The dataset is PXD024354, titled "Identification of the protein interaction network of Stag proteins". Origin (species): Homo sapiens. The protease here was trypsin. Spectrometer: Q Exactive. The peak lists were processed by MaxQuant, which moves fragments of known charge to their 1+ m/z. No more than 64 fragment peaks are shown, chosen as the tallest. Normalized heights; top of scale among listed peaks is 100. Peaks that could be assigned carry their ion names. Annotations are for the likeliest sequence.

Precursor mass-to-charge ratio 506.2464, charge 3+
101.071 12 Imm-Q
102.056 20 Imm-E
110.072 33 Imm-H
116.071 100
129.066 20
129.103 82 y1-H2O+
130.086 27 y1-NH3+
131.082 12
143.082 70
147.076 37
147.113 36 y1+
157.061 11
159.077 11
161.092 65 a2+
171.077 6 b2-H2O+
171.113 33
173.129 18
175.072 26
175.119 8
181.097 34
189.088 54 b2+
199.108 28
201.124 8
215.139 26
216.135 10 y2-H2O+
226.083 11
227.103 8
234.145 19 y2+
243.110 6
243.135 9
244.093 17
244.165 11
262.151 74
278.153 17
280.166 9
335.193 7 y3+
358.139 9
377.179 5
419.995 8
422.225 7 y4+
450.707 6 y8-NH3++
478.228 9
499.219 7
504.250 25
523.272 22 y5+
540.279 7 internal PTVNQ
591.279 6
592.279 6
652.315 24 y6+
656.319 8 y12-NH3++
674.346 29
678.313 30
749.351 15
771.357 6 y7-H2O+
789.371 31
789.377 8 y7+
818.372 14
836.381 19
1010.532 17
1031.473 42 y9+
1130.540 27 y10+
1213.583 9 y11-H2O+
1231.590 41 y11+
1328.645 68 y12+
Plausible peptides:
1) STPTVNQHETSTSK	0.99
Molecular formula: C61H101N19O26
Calculated mass: 1515.7165 Da
Mass error: +0.6 ppm
Matched intensity: 44%
Backbone bonds with an ion: 11 of 13
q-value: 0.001
Protein: Pericentriolar material 1 protein (PCM1, Q15154)
Position in protein: 794-807
Organism: Homo sapiens
Residues the ladder does not order: S1-T2, N6-Q7